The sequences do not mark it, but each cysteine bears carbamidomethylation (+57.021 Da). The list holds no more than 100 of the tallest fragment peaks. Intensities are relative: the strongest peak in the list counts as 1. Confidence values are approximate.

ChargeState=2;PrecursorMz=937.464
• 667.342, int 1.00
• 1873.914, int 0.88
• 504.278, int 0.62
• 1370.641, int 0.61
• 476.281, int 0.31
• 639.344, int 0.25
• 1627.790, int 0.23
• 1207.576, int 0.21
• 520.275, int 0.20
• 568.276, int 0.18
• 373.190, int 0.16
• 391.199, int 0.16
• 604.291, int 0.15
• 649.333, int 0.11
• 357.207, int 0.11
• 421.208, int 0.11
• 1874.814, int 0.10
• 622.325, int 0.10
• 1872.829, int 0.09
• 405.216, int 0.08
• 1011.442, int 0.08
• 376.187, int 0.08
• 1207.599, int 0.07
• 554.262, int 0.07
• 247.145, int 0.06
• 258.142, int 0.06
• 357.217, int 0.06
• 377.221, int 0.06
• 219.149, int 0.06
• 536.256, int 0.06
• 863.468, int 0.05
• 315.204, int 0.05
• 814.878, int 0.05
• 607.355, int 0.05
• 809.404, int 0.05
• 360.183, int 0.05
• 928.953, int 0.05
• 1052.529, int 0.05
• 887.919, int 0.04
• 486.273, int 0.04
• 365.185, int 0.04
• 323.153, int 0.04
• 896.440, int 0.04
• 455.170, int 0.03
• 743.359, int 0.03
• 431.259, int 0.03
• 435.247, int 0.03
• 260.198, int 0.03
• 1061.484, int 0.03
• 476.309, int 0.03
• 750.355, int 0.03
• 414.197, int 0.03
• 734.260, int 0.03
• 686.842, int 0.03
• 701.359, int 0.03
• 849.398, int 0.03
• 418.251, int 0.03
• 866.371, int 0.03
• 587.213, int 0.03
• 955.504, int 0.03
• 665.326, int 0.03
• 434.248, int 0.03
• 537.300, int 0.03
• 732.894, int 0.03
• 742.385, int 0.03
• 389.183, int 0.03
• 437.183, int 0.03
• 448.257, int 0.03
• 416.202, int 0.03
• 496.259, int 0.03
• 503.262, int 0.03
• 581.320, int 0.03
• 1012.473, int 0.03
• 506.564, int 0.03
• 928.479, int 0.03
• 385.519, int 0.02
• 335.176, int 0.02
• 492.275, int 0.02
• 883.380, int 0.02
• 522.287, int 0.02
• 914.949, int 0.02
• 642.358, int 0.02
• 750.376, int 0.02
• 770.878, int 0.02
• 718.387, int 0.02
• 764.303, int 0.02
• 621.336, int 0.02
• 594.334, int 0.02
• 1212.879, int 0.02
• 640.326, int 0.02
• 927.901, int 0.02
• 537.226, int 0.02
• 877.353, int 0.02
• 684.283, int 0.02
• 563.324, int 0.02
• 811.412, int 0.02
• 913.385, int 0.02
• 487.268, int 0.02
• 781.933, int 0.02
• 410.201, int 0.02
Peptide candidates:
  VFSGIYPVDSSDFEALK	0.99
Chemical formula: C87H128N18O28
Calculated mass: 1872.9145 Da
Protein: Elongation factor 4 (lepA, B2UQX7)
Species: Akkermansia muciniphila
Precursor neutral mass: 1872.913 Da
Order taken from the database: P7-V8, S11-D12, F13-A15, L16-K17
Ion assignments: 219.15 -> a2 | 247.15 -> b2 | 258.14 -> int. SGI | 260.20 -> y2 | 373.19 -> b4-H2O | 391.20 -> b4 | 405.22 -> int. FSGI | 421.21 -> int. SGIY | 486.27 -> b5-H2O | 504.28 -> b5 | 604.29 -> y11²⁺ | 607.36 -> y5 | 649.33 -> b6-H2O | 667.34 -> b6 | 770.88 -> y14²⁺ | 809.40 -> y7 | 863.47 -> b8 | 887.92 -> y16²⁺ | 896.44 -> y8 | 928.95 -> precursor-NH3²⁺ | 1207.58 -> y11 | 1370.64 -> y12 | 1627.79 -> y15 | 1873.91 -> precursor

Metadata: Species sampled: Akkermansia muciniphila ATCC BAA-835. Recorded for this sample: strain: ATCC BAA-835; treatment: monoculture; medium: BHI base medium; material: cell pellet; time: 24 h. Enzyme: trypsin. The instrument in this experiment was timsTOF Pro.